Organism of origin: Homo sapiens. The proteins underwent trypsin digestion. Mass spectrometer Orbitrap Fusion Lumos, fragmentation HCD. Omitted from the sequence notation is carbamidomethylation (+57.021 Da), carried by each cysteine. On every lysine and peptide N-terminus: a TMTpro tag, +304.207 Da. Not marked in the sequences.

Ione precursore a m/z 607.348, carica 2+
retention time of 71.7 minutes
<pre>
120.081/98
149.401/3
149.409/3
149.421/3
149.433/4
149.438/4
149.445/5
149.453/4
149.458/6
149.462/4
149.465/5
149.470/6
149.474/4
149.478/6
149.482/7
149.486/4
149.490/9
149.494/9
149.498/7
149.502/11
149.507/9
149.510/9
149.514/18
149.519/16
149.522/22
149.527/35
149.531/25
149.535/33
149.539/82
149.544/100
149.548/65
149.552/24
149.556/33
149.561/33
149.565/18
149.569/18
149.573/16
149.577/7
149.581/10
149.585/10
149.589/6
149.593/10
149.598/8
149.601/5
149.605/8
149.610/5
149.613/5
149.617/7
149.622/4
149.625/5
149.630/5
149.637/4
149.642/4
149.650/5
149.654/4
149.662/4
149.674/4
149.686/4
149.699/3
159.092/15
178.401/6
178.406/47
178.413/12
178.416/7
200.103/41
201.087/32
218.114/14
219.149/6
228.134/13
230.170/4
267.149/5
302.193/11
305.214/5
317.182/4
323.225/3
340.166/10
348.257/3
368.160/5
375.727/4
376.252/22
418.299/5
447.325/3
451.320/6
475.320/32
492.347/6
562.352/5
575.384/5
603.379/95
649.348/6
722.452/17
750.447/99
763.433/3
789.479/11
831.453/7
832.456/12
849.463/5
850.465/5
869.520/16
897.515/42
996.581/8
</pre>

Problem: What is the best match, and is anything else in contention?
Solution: AVQFFVQA
Confidence in the match: 0.99

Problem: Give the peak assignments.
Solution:
218.114  y2
317.182  y3
376.252  b1
475.320  b2
603.379  b3
750.447  b4
897.515  b5
996.581  b6
200.103  y2-H2O
201.087  y2-NH3
348.257  a1
447.325  a2
575.384  a3
722.452  a4
869.520  a5
120.081  immonium F
305.214  tag ion

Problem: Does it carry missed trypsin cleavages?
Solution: There are none.

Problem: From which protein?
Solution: DnaJ homolog subfamily C member 7 (DNAJC7, Q99615), residues 229 to 236.

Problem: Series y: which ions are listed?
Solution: y2 and y3.